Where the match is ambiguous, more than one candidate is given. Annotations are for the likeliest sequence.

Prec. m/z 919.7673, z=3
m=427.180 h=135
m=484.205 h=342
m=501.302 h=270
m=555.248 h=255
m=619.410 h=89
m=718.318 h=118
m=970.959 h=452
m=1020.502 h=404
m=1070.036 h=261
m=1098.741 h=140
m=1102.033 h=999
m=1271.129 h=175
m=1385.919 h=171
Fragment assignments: 1102.033 y_18^2; 970.959 y_16^2; 1020.502 y_17^2; 484.205 b_5; 501.302 y_4; 1070.036 y_18-CH4SO^2; 555.248 b_6; 1271.129 y_22-H2O^2; 427.180 b_4; 718.318 b_7
Rank 1: [Gln->pyro-Glu]-QSLDGAYVVNNHETQNM[Oxidation]NELPEKK (probable)
Modifications: cyclisation to pyroglutamate on the N-terminus and oxidation on M17 | Chemical formula: C116H181N33O43S | Calculated monoisotopic mass: 2756.2712 Da | Precursor mass error: +3.2 ppm | Intensity explained: 89% | Cleavages seen: 6 of 23 | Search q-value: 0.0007 | Observed mass: 2756.280 Da | Stretches of unproven order: Q1-D4, V9-L20, P21-K24

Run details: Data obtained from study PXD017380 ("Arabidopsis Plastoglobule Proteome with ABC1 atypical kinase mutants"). Sampled organism(s): Arabidopsis thaliana. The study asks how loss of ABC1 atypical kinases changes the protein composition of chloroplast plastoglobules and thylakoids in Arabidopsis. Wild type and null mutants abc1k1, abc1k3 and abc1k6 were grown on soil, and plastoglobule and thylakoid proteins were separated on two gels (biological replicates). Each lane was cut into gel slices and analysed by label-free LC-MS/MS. Recorded for this sample: strain: Col-0; time: 2.5 weeks growth; medium: soil, 16 hour photoperiod. Proteolysis: trypsin. The experiment used Q Exactive as its mass spectrometer.